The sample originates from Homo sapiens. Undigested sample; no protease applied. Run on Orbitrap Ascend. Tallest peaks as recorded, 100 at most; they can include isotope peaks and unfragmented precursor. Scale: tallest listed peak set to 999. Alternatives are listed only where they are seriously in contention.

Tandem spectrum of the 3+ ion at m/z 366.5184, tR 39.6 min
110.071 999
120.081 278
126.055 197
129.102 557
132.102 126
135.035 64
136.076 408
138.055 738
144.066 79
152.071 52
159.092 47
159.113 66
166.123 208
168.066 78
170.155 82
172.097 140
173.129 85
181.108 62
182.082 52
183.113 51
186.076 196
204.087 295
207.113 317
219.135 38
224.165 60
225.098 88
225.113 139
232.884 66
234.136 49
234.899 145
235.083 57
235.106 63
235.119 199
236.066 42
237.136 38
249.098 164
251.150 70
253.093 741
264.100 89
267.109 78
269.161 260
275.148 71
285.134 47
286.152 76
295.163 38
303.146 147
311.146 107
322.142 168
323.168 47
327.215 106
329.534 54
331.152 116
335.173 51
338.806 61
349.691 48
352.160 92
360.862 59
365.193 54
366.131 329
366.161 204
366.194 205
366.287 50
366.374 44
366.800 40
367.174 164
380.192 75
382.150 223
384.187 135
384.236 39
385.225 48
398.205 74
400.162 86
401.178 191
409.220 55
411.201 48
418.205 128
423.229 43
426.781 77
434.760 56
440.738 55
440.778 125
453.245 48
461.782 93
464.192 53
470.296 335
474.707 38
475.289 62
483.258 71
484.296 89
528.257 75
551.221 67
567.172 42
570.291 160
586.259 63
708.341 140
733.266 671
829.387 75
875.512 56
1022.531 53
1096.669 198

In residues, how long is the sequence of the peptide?
9 residues.

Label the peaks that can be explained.
110.071	imm. H
120.081	imm. F
132.102	y1
225.098	a2
235.083	b2-H2O
251.150	y2-H2O
253.093	b2
269.161	y2
349.691	y6++
352.160	int. VDH
382.150	b3-H2O
384.187	y3
400.162	b3
423.229	y7++
483.258	y4
528.257	b4
570.291	y5
829.387	b7

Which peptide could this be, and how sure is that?
HDFKSVDHL (99%)